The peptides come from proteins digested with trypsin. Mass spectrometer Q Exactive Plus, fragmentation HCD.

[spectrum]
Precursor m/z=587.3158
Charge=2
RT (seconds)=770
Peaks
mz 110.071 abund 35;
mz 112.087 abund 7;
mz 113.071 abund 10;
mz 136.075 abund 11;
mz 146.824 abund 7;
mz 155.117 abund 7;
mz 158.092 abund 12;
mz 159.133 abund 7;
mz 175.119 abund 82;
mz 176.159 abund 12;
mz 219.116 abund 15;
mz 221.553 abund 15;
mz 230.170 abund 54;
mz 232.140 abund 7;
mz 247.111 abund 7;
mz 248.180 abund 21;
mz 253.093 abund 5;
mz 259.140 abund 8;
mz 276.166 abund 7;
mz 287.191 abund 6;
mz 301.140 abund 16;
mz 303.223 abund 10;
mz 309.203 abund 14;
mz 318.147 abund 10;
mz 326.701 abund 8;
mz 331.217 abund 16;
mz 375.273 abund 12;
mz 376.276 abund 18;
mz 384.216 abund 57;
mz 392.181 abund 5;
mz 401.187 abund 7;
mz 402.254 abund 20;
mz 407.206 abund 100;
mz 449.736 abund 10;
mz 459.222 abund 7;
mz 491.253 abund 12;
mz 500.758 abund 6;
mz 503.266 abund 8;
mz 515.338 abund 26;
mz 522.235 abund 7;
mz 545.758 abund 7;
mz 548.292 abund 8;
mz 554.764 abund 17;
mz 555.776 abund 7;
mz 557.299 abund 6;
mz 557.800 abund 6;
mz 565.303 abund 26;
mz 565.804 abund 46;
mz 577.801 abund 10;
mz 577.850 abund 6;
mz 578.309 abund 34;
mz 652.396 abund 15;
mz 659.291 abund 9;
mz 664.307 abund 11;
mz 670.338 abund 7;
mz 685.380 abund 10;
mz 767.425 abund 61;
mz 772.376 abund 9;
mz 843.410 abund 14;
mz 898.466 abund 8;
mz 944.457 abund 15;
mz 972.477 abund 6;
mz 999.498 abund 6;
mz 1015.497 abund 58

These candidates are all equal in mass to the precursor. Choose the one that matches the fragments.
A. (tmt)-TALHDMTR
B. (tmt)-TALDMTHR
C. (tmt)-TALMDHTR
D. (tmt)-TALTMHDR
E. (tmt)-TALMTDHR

Candidate A.

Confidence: 0.99
Peak labels:
ion	m/z
y1 +R	175.119
y2 +T	276.166
y3 +M	407.206
y4 +D	522.235
y5 +H	659.291
y6 +L	772.376
y7 +A	843.410
b1 +(tmt)-T	331.217
b2 +A	402.254
b3 +L	515.338
b4 +H	652.396
b4 2+	326.701
b5 +D	767.425
b5 2+	384.216
b6 +M	898.466
b6 2+	449.736
y1-NH3	158.092
y2-NH3	259.140
b7-H2O 2+	491.253
a1	303.223
precursor-H2O 2+	578.309
int. HD	253.093
imm(H)	110.071
imm(R-NH3)	112.087
cleaved tag	230.170